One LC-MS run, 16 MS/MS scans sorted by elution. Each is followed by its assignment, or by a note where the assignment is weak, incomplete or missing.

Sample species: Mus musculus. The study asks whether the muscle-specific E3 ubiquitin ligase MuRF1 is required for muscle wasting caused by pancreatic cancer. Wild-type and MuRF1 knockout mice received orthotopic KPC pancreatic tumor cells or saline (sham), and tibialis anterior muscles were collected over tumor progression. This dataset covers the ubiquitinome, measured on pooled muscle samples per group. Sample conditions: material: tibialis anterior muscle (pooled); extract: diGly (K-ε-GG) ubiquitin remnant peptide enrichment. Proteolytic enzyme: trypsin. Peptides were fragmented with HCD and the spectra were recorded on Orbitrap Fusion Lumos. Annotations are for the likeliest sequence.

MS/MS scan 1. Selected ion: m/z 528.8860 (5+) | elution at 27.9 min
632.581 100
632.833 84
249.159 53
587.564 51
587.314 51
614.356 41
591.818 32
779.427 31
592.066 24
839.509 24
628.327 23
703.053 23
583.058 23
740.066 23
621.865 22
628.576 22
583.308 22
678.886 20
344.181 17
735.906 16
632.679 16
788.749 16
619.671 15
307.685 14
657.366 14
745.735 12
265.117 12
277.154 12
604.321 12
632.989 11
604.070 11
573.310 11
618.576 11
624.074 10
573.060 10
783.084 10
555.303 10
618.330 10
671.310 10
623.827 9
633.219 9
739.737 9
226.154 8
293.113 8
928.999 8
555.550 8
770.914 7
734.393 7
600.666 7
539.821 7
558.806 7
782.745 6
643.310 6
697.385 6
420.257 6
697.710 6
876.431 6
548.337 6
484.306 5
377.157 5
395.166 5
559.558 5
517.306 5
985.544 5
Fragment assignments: 249.159 a(2)+, 277.154 b(2)+, 307.685 y(5)++, 377.157 int EQH-H2O, 395.166 int EQH, 420.257 y(7)++, 484.306 y(8)++, 517.306 y(4)+, 539.821 y(9)-NH3++, 548.337 y(9)++, 600.666 y(14)+++, 614.356 y(5)+, 619.671 y(15)+++, 621.865 y(10)++, 657.366 y(16)+++, 671.310 b(5)+, 678.886 y(11)++, 703.053 y(17)+++, 735.906 y(12)++, 745.735 y(18)+++, 770.914 y(13)-NH3++, 779.427 y(13)++, 788.749 y(19)+++, 839.509 y(7)+, 928.999 y(15)++, 985.544 y(16)++
Best hit: LYEQHLGK[+114.0429]SNNFQKPKPAKGK[+114.0429] - 50% or LYEQHLGK[+114.0429]SNNFQKPKPAK[+114.0429]GK - 40%
Observed mass: 2639.394 Da

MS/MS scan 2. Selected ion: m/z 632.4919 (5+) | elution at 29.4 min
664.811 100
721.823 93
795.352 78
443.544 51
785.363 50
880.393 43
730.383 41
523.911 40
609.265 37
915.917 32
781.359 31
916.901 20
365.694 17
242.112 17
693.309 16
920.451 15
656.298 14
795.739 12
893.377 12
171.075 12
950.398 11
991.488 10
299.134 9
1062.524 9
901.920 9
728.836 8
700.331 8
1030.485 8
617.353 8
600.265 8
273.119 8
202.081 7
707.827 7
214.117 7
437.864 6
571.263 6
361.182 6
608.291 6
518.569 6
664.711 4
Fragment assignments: 171.075 int GP[+15.9949], 242.112 int P[+15.9949]GA, 299.134 int P[+15.9949]GQ, 361.182 y(3)+, 365.694 y(7)++, 443.544 y(13)+++, 523.911 y(16)+++, 571.263 y(11)-NH3++, 600.265 b(13)-H2O++, 608.291 y(12)++, 609.265 b(13)++, 656.298 y(13)-NH3++, 664.811 y(13)++, 693.309 b(15)++, 700.331 y(14)++, 721.823 b(16)++, 728.836 y(15)++, 730.383 y(7)+, 785.363 y(16)++, 795.352 b(17)++, 880.393 b(19)++, 893.377 b(9)+, 915.917 b(20)++, 950.398 b(10)+, 1030.485 y(10)+
Best hit: GGP[+15.9949]GERGEHGPP[+15.9949]GPAGFP[+15.9949]GAP[+15.9949]GQNGEP[+15.9949]GAKGER - 35%
Observed mass: 3157.423 Da

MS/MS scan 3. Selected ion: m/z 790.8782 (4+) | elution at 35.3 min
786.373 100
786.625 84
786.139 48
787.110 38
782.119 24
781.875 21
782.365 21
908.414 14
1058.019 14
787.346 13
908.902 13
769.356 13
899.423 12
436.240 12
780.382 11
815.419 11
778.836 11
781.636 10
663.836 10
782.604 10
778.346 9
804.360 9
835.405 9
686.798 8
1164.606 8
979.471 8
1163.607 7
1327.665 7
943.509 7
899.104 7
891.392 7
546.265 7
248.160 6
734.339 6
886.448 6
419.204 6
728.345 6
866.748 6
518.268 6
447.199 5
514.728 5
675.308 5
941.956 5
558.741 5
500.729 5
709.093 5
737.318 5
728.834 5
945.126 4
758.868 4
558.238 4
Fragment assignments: 248.160 y(2)+, 436.240 y(4)+, 447.199 b(4)-H2O+, 514.728 b(9)-H2O++, 546.265 b(5)-H2O+, 558.238 b(10)-H2O++, 558.741 b(10)-H2O++ M+1, 663.836 y(11)++, 675.308 b(6)-H2O+, 686.798 b(12)-NH3++, 728.345 y(12)++, 737.318 b(13)-NH3++, 782.365 b(20)+++, 786.139 parent-H2O++++, 786.373 parent-NH3++++, 786.625 parent-NH3++++ M+1, 787.346 b(14)-H2O++, 804.360 b(7)-H2O+, 815.419 y(7)+, 891.392 b(8)-H2O+, 899.104 y(23)+++, 908.414 b(16)-H2O++, 908.902 b(16)-NH3++, 943.509 y(8)+, 1163.607 y(10)+, 1164.606 y(10)+ M+1
Best hit: EPTHVEESHSQQTTLEYGYKEHISTTK selected as M+1 - 85%
Theoretical neutral mass: 3158.4793 Da | Bonds covered: 8 of 26 | Observed mass: 3159.484 Da (M+1 peak) | Residues the ladder does not order: E1-H4, V5-L15, G18-Y19, E21-I23, S24-T25, T26-K27

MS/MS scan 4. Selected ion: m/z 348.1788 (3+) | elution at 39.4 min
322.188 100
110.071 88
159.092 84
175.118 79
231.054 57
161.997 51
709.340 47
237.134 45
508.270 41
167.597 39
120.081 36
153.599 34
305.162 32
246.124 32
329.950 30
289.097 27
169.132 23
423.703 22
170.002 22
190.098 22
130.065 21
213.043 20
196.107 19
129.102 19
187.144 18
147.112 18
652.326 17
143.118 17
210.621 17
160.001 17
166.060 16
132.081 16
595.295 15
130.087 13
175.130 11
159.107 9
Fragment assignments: 110.071 H immonium, 120.081 F immonium, 159.092 W immonium, 167.597 b(3)++, 169.132 a(2)+, 175.118 y(1)+, 196.107 b(4)++, 237.134 int VH, 246.124 y(3)-NH3++, 305.162 y(2)-NH3+, 322.188 y(2)+, 423.703 y(7)++, 508.270 y(3)+, 595.295 y(4)+, 652.326 y(5)+, 709.340 y(6)+
Best hit: PVHGGSWFR - 99%
Theoretical neutral mass: 1041.5144 Da | Bonds covered: 7 of 8 | Observed mass: 1041.515 Da | Residues the ladder does not order: P1-V2

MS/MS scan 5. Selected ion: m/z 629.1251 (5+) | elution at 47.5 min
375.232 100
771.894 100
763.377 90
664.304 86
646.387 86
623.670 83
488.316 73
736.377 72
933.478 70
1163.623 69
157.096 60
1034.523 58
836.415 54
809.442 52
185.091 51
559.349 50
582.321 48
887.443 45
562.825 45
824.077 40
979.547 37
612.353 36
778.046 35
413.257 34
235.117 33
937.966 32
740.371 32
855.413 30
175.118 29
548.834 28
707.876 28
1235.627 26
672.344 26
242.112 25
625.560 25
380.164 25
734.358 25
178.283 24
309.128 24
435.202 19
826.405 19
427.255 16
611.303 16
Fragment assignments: 157.096 a(2)+, 175.118 y(1)+, 185.091 b(2)+, 235.117 int PH, 242.112 b(3)+, 309.128 int GGGH, 375.232 y(3)+, 488.316 y(4)+, 559.349 y(5)+, 582.321 y(11)++, 646.387 y(6)+, 672.344 b(7)+, 707.876 y(14)++, 736.377 y(15)++, 763.377 y(16)-NH3++, 771.894 y(16)++, 778.046 b(24)+++, 809.442 y(7)+, 826.405 b(16)-H2O++, 836.415 y(17)++, 855.413 b(17)-NH3++, 979.547 y(9)+, 1163.623 y(11)+
Best hit: SPGPVPHPAQGK[+114.0429]TTEAGGGHPSGIYSAIISR selected as M+1 - 98%
Theoretical neutral mass: 3139.5799 Da | Bonds covered: 15 of 30 | Observed mass: 3140.589 Da (M+1 peak) | Residues the ladder does not order: S1-P2, P4-H7, P8-T14, G18-H20, P21-S22, G23-I24, I29-S30

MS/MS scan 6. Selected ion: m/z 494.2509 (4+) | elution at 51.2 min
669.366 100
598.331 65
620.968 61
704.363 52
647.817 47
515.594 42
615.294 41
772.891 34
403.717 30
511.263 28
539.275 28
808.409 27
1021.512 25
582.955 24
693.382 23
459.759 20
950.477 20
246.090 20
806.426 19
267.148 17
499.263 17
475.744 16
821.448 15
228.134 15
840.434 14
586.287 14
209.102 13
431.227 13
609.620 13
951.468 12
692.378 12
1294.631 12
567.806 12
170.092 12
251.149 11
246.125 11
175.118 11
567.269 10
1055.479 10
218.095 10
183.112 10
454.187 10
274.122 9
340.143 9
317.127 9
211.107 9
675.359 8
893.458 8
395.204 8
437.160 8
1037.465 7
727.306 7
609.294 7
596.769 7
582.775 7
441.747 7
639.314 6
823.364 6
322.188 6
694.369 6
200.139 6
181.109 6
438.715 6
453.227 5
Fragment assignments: 175.118 y(1)+, 181.109 int AH-CO, 200.139 a(2)+, 209.102 int AH, 211.107 b(2)-NH3+, 218.095 int NM-CO, 228.134 b(2)+, 246.090 int NM, 246.125 int LC[+57.0215]-CO, 251.149 int HL, 274.122 int LC[+57.0215], 317.127 int NMA, 322.188 int AHL, 340.143 int MAH, 395.204 y(8)-NH3++, 403.717 y(8)++, 438.715 y(9)-NH3++, 453.227 int MAHL, 454.187 int NMAH, 475.744 y(10)++, 499.263 y(5)+, 511.263 y(11)++, 515.594 y(15)+++, 539.275 y(16)+++, 567.269 b(5)+, 567.806 y(12)++, 582.955 y(17)+++, 598.331 y(6)+, 620.968 y(18)+++, 647.817 y(13)++, 669.366 y(7)+, 704.363 y(14)++, 772.891 y(15)++, 806.426 y(8)+, 808.409 y(16)++, 823.364 b(7)-NH3+, 893.458 y(9)+, 950.477 y(10)+, 1021.512 y(11)+, 1294.631 y(13)+
Best hit: INMAHLC[+57.0215]IAGSHAVN[-17.0265]GVAR - 70%
Observed mass: 1972.974 Da

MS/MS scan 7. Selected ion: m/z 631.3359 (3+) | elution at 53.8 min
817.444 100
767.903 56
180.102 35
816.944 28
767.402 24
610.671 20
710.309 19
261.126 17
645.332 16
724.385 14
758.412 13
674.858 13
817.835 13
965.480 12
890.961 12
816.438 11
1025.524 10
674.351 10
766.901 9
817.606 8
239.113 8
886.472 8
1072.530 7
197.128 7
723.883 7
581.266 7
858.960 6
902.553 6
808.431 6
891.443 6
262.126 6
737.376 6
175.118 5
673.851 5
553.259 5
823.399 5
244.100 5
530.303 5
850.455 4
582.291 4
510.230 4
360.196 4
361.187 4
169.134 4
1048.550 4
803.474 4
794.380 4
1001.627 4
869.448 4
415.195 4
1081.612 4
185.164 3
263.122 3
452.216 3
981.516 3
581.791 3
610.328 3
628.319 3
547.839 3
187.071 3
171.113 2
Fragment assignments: 197.128 b(2)-CH4SO+, 261.126 b(2)+, 360.196 b(3)+, 452.216 y(3)+, 553.259 y(4)+, 673.851 y(12)++, 766.901 y(14)++, 816.438 y(15)++
Best hit: LM[+15.9949]VSVSGRPSPVITW[+31.9898]SK - 35%
Observed mass: 1890.986 Da

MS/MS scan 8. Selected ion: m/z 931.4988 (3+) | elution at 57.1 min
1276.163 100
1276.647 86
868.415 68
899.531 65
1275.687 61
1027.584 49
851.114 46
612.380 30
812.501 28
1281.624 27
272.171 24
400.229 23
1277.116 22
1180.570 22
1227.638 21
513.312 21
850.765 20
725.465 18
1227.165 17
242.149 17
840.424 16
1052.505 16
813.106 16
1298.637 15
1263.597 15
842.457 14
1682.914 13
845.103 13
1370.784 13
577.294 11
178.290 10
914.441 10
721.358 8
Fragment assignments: 242.149 b(2)+, 272.171 y(2)+, 400.229 y(3)+, 513.312 y(4)+, 577.294 int PPGPEV, 612.380 y(5)+, 725.465 y(6)+, 812.501 y(7)+, 899.531 y(8)+, 1027.584 y(9)+, 1370.784 y(11)+, 1682.914 y(14)+
Best hit: LQPPGPEVSGFPSQTK[+114.0429]QSSIVIQPR selected as M+1 - 98%
Theoretical neutral mass: 2790.4664 Da | Bonds covered: 11 of 24 | Observed mass: 2791.475 Da (M+1 peak) | Residues the ladder does not order: L1-Q2, P3-F11, P12-Q14, T15-K16, P24-R25

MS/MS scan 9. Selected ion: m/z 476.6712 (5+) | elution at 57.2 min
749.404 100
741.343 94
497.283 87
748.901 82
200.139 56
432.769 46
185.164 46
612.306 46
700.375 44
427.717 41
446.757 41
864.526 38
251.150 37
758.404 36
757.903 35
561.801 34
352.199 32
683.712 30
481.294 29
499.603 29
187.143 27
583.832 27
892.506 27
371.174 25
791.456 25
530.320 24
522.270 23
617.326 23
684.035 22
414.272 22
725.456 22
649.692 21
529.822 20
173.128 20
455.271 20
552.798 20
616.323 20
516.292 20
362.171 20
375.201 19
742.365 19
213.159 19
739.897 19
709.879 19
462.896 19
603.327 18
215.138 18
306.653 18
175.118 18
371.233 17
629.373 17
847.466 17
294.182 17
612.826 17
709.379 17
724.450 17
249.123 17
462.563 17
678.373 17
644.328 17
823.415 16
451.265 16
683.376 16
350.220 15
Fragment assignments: 187.143 int LT-CO, 200.139 b(2)+, 215.138 int LT, 251.150 int LH, 294.182 y(2)+, 352.199 int TLH, 414.272 b(4)+, 432.769 b(8)++, 446.757 y(7)++, 451.265 int VTLH, 481.294 b(9)++, 497.283 y(8)++, 522.270 y(4)+, 529.822 b(10)++, 530.320 b(10)++ M+1, 552.798 y(9)-H2O++, 561.801 y(9)++, 603.327 y(10)-H2O++, 678.373 y(5)+, 700.375 y(12)-H2O++, 709.379 y(12)++, 709.879 y(12)++ M+1, 748.901 y(13)-H2O++, 749.404 y(13)-NH3++, 757.903 y(13)++, 758.404 y(13)++ M+1, 791.456 y(6)+, 864.526 b(8)+, 892.506 y(7)+
Best hit: AKLTVTLHPPPTETTLRPMFK selected as M+1 - 99%
Theoretical neutral mass: 2377.3192 Da | Bonds covered: 12 of 20 | Observed mass: 2378.320 Da (M+1 peak) | Residues the ladder does not order: A1-K2, L3-T4, V5-H8, P11-T12, P18-M19, F20-K21

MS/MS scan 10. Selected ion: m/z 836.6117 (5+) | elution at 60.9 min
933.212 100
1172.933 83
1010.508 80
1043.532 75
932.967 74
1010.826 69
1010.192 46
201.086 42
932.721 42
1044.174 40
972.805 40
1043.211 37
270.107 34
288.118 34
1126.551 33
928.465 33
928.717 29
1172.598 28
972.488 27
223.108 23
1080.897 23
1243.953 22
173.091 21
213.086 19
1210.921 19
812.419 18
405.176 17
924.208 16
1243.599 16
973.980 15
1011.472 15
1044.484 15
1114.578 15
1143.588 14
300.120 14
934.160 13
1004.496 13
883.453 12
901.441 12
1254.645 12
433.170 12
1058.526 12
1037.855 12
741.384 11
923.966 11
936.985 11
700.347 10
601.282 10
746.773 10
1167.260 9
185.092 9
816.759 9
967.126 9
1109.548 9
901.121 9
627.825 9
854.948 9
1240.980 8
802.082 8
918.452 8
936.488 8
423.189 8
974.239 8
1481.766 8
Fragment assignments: 173.091 a(2)+, 201.086 b(2)+, 270.107 b(3)-H2O+, 288.118 b(3)+, 300.120 int PDS, 433.170 b(4)-H2O+, 601.282 int PDSSTL, 627.825 y(12)++, 741.384 y(14)++, 812.419 y(8)+, 854.948 y(16)++, 883.453 y(9)+, 901.121 y(25)+++, 936.488 y(17)++, 936.985 y(17)++ M+1, 972.488 y(27)+++, 1043.211 y(29)+++, 1080.897 y(30)+++, 1114.578 y(31)+++, 1126.551 y(11)+, 1143.588 y(32)+++, 1172.598 y(33)+++, 1172.933 y(33)+++ M+1, 1210.921 y(34)+++, 1254.645 y(12)+, 1481.766 y(14)+
Best hit: AESYPDSSTLVIDVAERDDSGVYNINLKNEAGEAHASIK selected as M+1 - 90%
Theoretical neutral mass: 4177.0087 Da | Bonds covered: 17 of 38 | Observed mass: 4178.022 Da (M+1 peak) | Residues the ladder does not order: A1-E2, Y4-P5, V11-I12, D13-V14, A15-V22, N24-I25, N26-L27, N29-E30, G32-K39

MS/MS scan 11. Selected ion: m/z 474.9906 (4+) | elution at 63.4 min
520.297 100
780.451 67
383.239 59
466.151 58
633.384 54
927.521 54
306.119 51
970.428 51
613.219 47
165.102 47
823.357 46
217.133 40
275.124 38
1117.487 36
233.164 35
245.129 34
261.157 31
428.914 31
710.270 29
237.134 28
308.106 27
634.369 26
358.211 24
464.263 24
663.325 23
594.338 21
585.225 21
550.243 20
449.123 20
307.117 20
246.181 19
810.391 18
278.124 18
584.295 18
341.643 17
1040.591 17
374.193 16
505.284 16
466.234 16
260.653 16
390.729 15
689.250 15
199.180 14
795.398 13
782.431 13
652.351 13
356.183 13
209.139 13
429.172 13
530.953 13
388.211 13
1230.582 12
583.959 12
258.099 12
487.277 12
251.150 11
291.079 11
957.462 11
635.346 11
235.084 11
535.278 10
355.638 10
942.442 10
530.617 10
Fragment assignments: 209.139 int HV-CO, 217.133 int PF-CO, 235.084 int D[-18.0106]H, 237.134 int HV, 245.129 int PF, 246.181 y(2)+, 251.150 int IH, 260.653 y(4)++, 275.124 int HH, 306.119 int AD[-18.0106]H, 307.117 b(5)++, 308.106 b(2)+, 355.638 b(6)++, 358.211 int PFL, 374.193 int HHV, 383.239 y(3)+, 388.211 int IHH, 390.729 y(6)++, 428.914 y(10)+++, 429.172 b(7)++, 464.263 y(7)++, 466.151 int C[+57.0215]AD[-18.0106]H, 487.277 int IHHV, 520.297 y(4)+, 530.617 y(13)+++, 530.953 y(13)+++ M+1, 535.278 int FIHH, 550.243 b(9)-H2O++, 583.959 y(14)+++, 584.295 y(14)+++ M+1, 585.225 a(5)+, 594.338 y(9)++, 613.219 b(5)+, 633.384 y(5)+, 652.351 int PFLFF, 710.270 b(6)+, 780.451 y(6)+, 927.521 y(7)+, 970.428 b(8)+, 1040.591 y(8)+, 1117.487 b(9)+
Best hit: FC[+57.0215]AD[-18.0106]HPFLFFIHHVK - 85%
Theoretical neutral mass: 1895.9294 Da | Bonds covered: 11 of 14 | Observed mass: 1895.933 Da | Residues the ladder does not order: A3-H5, V14-K15

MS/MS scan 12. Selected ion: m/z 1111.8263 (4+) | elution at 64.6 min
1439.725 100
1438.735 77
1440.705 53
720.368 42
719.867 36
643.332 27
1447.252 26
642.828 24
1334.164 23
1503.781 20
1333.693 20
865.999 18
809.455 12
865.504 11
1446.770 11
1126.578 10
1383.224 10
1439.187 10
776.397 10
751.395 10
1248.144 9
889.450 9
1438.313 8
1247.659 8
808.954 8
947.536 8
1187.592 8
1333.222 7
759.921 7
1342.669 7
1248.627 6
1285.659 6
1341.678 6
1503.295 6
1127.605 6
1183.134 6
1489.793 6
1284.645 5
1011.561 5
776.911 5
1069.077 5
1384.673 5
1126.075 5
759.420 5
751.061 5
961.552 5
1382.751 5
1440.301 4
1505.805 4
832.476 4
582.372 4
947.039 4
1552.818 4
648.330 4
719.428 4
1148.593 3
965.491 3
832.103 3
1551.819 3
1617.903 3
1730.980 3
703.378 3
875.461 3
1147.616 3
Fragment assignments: no ion series assigned
Best hit: no confident match
Observed mass: 4443.276 Da

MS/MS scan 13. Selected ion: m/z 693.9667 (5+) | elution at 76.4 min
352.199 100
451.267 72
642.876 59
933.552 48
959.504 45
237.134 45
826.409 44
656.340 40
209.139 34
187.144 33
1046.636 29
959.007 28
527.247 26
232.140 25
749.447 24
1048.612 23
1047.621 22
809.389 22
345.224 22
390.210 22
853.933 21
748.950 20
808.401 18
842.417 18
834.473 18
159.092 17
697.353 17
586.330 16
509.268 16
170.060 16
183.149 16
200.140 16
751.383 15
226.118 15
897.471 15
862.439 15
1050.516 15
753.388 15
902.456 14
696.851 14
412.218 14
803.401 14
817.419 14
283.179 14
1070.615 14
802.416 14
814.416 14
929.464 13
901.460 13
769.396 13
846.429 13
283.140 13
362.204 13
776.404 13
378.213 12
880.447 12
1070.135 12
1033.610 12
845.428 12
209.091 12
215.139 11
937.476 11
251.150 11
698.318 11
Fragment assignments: no ion series assigned
Best hit: no confident match
Observed mass: 3464.797 Da

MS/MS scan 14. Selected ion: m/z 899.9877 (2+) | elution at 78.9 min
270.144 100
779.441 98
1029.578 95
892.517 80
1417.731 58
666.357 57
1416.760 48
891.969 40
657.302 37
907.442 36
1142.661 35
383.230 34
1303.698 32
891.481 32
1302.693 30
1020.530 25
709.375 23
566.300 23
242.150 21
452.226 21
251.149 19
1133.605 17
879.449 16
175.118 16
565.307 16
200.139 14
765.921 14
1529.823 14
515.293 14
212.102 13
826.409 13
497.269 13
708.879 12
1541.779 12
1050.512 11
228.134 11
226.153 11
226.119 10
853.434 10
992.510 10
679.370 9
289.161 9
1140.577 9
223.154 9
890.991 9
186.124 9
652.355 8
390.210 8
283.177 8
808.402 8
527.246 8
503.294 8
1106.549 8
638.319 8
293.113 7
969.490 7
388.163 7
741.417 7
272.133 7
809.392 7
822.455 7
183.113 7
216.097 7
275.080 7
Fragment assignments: 175.118 y(1)+, 200.139 int LN-CO, 223.154 int LH-CO, 228.134 int LN, 242.150 a(2)+, 251.149 int LH, 270.144 b(2)+, 272.133 y(2)-NH3+, 275.080 int NC[+57.0215], 289.161 y(2)+, 383.230 b(3)+, 388.163 int LNC[+57.0215], 452.226 y(3)+, 497.269 b(4)+, 515.293 y(8)++, 565.307 y(4)+, 657.302 b(5)+, 666.357 y(5)+, 708.879 y(11)++, 779.441 y(6)+, 879.449 a(7)+, 890.991 parent-H2O++, 891.481 parent-NH3++, 892.517 y(7)+, 907.442 b(7)+, 1020.530 b(8)+, 1029.578 y(8)+, 1133.605 b(9)+, 1142.661 y(9)+, 1302.693 y(10)+, 1303.698 y(10)+ M+1, 1416.760 y(11)+, 1529.823 y(12)+
Best hit: [+27.9949]-QLLNC[+57.0215]LHIITLYNR - 90%
Theoretical neutral mass: 1797.9560 Da | Bonds covered: 12 of 13 | Observed mass: 1797.961 Da | Residues the ladder does not order: Q1-L2

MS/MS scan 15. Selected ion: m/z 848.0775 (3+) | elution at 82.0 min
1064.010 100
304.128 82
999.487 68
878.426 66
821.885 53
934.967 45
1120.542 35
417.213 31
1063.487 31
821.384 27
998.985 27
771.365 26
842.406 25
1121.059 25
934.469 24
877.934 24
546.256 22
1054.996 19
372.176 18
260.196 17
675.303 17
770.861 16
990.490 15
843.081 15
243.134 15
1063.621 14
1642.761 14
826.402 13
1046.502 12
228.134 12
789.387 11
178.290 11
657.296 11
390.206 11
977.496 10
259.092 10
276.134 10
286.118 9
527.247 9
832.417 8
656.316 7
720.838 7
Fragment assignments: 243.134 int LE, 259.092 int EE, 260.196 y(2)+, 276.134 a(2)+, 286.118 b(2)-H2O+, 304.128 b(2)+, 372.176 int LEE, 390.206 int FLE, 417.213 b(3)+, 546.256 b(4)+, 656.316 y(10)++, 657.296 b(5)-H2O+, 675.303 b(5)+, 770.861 y(12)++, 771.365 b(6)-NH3+, 821.384 y(13)++, 821.885 y(13)++ M+1, 842.406 parent-NH3+++, 877.934 y(14)++, 934.469 y(15)++, 934.967 y(15)++ M+1, 990.490 y(16)-NH3++, 998.985 y(16)++, 1054.996 y(17)-NH3++, 1063.487 y(17)++
Best hit: [+27.9949]-QFLEELLTTQC[+57.0215]DRFSQEEIK - 40%
Observed mass: 2541.211 Da

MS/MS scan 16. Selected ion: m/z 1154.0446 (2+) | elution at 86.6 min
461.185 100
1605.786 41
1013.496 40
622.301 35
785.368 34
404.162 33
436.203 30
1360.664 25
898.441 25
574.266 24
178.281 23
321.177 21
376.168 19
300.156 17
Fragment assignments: 300.156 int GLE, 321.177 y(3)+, 376.168 a(3)+, 404.162 b(3)+, 436.203 y(4)+, 461.185 b(4)+, 574.266 b(5)+, 622.301 y(6)+, 785.368 y(7)+, 898.441 y(8)+
Best hit: C[+39.9949]FIGLEGSTSFLNLYSVDSSK - 40%
Observed mass: 2306.075 Da